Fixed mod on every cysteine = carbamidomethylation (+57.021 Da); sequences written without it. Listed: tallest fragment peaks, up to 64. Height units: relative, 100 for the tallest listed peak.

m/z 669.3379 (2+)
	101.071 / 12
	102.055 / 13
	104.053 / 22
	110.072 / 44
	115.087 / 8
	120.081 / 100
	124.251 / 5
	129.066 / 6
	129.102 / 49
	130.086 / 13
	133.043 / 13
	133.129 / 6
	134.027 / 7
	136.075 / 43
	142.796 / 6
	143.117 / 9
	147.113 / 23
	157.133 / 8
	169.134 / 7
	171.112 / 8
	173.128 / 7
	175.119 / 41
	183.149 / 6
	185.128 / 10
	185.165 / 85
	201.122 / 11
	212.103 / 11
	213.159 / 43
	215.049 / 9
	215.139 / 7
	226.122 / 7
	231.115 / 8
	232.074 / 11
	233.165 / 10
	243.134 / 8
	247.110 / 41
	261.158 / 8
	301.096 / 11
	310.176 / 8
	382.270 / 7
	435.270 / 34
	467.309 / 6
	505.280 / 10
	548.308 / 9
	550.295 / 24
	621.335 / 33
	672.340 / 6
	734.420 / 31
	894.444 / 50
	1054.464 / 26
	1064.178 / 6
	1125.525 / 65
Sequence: LVACCLADIFR, high, 99%
PTMs: only the fixed ones; Calculated monoisotopic mass: 1336.6632 Da; Error: -1.4 ppm; Matched intensity: 58%; Observed mass: 1336.661 Da; Residues whose order the peaks leave open: L1-V2, I9-F10
Annotated peaks:
120.081,imm. F
185.165,a2
1125.525,y9
894.444,y7
213.159,b2
175.119,y1
435.270,y3
621.335,y5
734.420,y6
1054.464,y8
550.295,y4
133.043,imm. C(cam)
232.074,internal AC
233.165,internal IF-CO
185.128,internal LA
143.117,internal VA-CO
171.112,internal VA
261.158,internal IF
157.133,internal LA-CO

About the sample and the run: The sample is from Homo sapiens. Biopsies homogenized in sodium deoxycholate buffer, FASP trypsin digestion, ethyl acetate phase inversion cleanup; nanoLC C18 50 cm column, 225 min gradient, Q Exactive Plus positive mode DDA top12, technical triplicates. The sample: material: colon mucosa biopsy (sigmoid); clinical group: ulcerative colitis (non-inflamed tissue); method: nanoLC C18, Q Exactive Plus, positive DDA, label-free. Fragmentation was carried out by HCD.